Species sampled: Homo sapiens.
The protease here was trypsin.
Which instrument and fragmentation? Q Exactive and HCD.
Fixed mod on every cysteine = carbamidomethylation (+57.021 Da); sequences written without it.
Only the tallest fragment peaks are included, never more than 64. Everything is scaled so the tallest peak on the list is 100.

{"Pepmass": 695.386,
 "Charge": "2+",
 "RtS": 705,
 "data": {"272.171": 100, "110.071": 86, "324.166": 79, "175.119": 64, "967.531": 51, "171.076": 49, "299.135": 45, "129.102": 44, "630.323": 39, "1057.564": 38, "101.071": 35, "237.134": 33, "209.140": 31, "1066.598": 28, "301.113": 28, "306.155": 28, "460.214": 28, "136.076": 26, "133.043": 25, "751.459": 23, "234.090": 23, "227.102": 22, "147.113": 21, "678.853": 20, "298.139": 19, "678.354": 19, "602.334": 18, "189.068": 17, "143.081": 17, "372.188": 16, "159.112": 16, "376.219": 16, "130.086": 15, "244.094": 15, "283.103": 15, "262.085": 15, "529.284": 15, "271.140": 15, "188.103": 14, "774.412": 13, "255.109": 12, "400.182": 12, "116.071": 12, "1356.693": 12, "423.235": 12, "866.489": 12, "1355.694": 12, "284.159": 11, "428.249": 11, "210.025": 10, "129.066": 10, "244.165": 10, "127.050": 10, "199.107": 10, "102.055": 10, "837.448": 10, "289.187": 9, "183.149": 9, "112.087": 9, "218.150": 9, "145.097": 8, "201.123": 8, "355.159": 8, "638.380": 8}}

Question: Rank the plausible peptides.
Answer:
1. SVHVTDLTHRPK, 99%

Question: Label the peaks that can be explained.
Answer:
110.071: immonium H
324.166: b3
967.531: y8
129.102: y1-H2O
1066.598: y9
306.155: b3-H2O
751.459: y6
147.113: y1
602.334: y10++
159.112: a2
130.086: y1-NH3
423.235: b4
866.489: y7
244.165: y2
112.087: immonium R-NH3
638.380: y5

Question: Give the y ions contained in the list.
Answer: y1, y2, y5, y6, y7, y8, y9 and y10.

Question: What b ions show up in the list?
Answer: b3 and b4.